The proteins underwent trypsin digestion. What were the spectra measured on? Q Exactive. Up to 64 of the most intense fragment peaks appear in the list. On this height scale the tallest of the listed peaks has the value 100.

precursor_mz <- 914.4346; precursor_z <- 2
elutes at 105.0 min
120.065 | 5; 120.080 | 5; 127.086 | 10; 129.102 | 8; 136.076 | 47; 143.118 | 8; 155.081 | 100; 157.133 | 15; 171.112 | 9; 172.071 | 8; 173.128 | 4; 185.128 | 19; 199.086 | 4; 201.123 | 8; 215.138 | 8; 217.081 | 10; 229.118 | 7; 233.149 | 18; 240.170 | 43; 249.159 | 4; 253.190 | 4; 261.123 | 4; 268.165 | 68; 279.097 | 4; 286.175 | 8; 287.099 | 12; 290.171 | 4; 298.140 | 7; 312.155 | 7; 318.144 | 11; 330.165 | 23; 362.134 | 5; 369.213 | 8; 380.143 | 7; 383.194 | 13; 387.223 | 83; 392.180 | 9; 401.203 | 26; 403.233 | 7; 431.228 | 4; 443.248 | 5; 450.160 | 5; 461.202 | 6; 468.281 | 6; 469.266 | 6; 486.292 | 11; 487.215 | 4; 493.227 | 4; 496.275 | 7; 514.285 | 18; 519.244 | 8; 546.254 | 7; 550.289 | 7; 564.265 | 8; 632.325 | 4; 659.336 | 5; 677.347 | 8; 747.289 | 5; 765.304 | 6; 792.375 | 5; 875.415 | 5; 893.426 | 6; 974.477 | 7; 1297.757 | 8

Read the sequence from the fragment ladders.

Precursor: m/z 914.4346; charge: 2+; neutral mass: 1826.855 Da.

y series (read from the C-terminus; start 19.018, water plus a proton):
y1 120.065: +101.047 = T
y2 233.149: +113.084 = L/I
y3 290.171: +57.022 = G
y4 387.223: +97.052 = P
y5 550.289: +163.066 = Y
From the last y ion to the intact peptide (MH+): 1277.57 = a gap, left open

b ladder, starting at 1.007 for a proton, read from the N-terminus:
b2 185.128: +184.121 = maybe A + L/I; order not shown
b3 286.175: +101.047 = T
b4 401.203: +115.028 = D
b5 514.285: +113.082 = L/I
b6 677.347: +163.062 = Y
b7 792.375: +115.028 = D
b8 893.426: +101.051 = T

Across the two ladders, b 893.426 to the complement of y 550.289: 385.15 = a gap, left open

Sequence with mass gaps: <184.121>TDLYDT<385.15>YPGLT. Any L could be I.

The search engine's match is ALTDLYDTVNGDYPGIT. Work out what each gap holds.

AL accounts for the 184.121 gap (calc. 184.121).
VNGD accounts for the 385.15 gap (calc. 385.160).
The whole peptide comes to 1826.857 Da, against 1826.855 measured.

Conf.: 99%
Matched peaks:
- y1, 120.065
- y2, 233.149
- y3, 290.171
- y4, 387.223
- y5, 550.289
- b2, 185.128
- b3, 286.175
- b4, 401.203
- b5, 514.285
- b6, 677.347
- b7, 792.375
- b8, 893.426
- y2-18, 215.138
- y4-18, 369.213
- b3-18, 268.165
- b4-18, 383.194
- b5-18, 496.275
- b6-18, 659.336
- b8-18, 875.415
- b9-18, 974.477
- a2, 157.133
- a5, 486.292
- internal-PG-28, 127.086
- internal-GI-28, 143.118
- internal-PG, 155.081
- internal-GI, 171.112
- internal-NG, 172.071
- internal-TV-28, 173.128
- internal-TV, 201.123
- internal-TD, 217.081
- internal-DL, 229.118
- internal-YP, 261.123
- internal-YD, 279.097
- internal-NGD, 287.099
- internal-LTD-18, 312.155
- internal-YPG, 318.144
- internal-LTD, 330.165
- internal-YDT-18, 362.134
- internal-YDT, 380.143
- internal-DLY, 392.180
- internal-YPGI, 431.228
- internal-LTDL, 443.248
- internal-NGDY, 450.160
- internal-TDLY, 493.227
- Y immonium, 136.076